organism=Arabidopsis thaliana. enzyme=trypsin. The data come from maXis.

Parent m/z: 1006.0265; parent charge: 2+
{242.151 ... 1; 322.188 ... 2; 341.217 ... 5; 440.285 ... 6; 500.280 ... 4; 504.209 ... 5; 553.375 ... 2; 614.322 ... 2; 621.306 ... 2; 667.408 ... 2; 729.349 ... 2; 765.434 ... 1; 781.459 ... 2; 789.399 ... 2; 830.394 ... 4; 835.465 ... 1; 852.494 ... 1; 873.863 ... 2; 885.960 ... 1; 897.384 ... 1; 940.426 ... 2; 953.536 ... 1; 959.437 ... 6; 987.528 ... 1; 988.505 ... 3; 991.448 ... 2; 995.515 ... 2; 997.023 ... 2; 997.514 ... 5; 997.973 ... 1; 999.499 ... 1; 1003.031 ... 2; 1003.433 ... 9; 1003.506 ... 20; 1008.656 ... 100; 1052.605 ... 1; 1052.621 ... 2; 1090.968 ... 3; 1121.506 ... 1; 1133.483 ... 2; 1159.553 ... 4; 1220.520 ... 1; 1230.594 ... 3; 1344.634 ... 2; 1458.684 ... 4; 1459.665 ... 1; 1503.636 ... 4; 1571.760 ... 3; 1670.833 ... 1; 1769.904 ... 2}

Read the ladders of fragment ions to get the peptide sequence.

The precursor ion (m/z 1006.0265, charge 2+) has a neutral mass of 2010.038 Da.

Series: y; read from: C-terminus; start: water plus a proton (19.018):
y(n) 500.280: +481.262 = residues left unassigned
y(n) 614.322: +114.042 = N
y(n) 729.349: +115.027 = D
y(n) 830.394: +101.045 = T
y(n) 959.437: +129.043 = E
y(n) 1159.553: +200.116 = a gap (could be L/I + S, or T + V, in either order)
y(n) 1230.594: +71.041 = A
y(n) 1344.634: +114.040 = N
y(n) 1458.684: +114.050 = N
y(n) 1571.760: +113.076 = L/I
y(n) 1670.833: +99.073 = V
y(n) 1769.904: +99.071 = V
Last y ion to MH+: 241.14 = a gap (could be L/I + Q, in either order)

Starting from a proton (1.007), the b series reads from the N-terminus:
b2 242.151: +241.144 = a gap (could be L/I + Q, in either order)
b3 341.217: +99.066 = V
b4 440.285: +99.068 = V
b5 553.375: +113.090 = L/I
b6 667.408: +114.033 = N
b7 781.459: +114.051 = N
b8 852.494: +71.035 = A
b9 953.536: +101.042 = T
b10 1052.605: +99.069 = V

Result: {241.144}VVLNNATVETDN{481.262}, incomplete where a mass is shown. L stands for leucine or isoleucine, which have the same mass.

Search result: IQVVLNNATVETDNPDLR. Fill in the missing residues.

- IQ: calculated 241.143, observed 241.144
- PDLR: calculated 481.265, observed 481.262
Calculated mass 2010.038 Da; observed 2010.038 Da.

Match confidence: confident, 99%
Peak labels: 242.151 b2, 341.217 b3, 440.285 b4, 500.280 y4, 553.375 b5, 614.322 y5, 667.408 b6, 729.349 y6, 781.459 b7, 830.394 y7, 835.465 b8-NH3, 852.494 b8, 953.536 b9, 959.437 y8, 997.023 precursor-H2O++, 997.514 precursor-NH3++, 1052.605 b10, 1159.553 y10, 1230.594 y11, 1344.634 y12, 1458.684 y13, 1571.760 y14, 1670.833 y15, 1769.904 y16